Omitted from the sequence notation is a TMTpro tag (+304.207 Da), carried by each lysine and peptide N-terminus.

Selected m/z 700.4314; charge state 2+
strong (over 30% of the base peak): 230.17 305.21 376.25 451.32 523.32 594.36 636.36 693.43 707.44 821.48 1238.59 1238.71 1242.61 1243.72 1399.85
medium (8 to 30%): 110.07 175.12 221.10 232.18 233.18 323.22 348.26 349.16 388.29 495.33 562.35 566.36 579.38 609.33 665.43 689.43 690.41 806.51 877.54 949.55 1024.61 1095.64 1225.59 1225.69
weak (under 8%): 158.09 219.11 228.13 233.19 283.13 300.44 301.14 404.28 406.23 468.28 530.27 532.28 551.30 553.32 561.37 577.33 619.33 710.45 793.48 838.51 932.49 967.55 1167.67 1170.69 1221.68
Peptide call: AFAVQQK, 0.99
Mods: only the fixed ones
Intensity explained: 48%
Bond coverage: 6 of 6
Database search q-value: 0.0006
Protein: Plectin (PLEC, Q15149)
Protein positions: 2192-2198
Order not shown by the fragments: none
Labelled peaks: 219.11 (FA internal) | 228.13 (VQ internal) | 305.21 (intact tag) | 348.26 (a(1)) | 376.25 (b(1)) | 451.32 (y(1)) | 495.33 (a(2)) | 523.32 (b(2)) | 561.37 (y(2)-H2O) | 562.35 (y(2)-NH3) | 566.36 (a(3)) | 579.38 (y(2)) | 594.36 (b(3)) | 665.43 (a(4)) | 689.43 (y(3)-H2O) | 690.41 (y(3)-NH3) | 693.43 (b(4)) | 707.44 (y(3)) | 806.51 (y(4)) | 821.48 (b(5)) | 877.54 (y(5)) | 949.55 (b(6)) | 1024.61 (y(6))

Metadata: The specimen is from Homo sapiens. Peptides were generated by digestion with trypsin. Acquisition was done on Q Exactive HF-X. Fragment peaks have been charge-reduced to 1+ wherever their charge could be determined.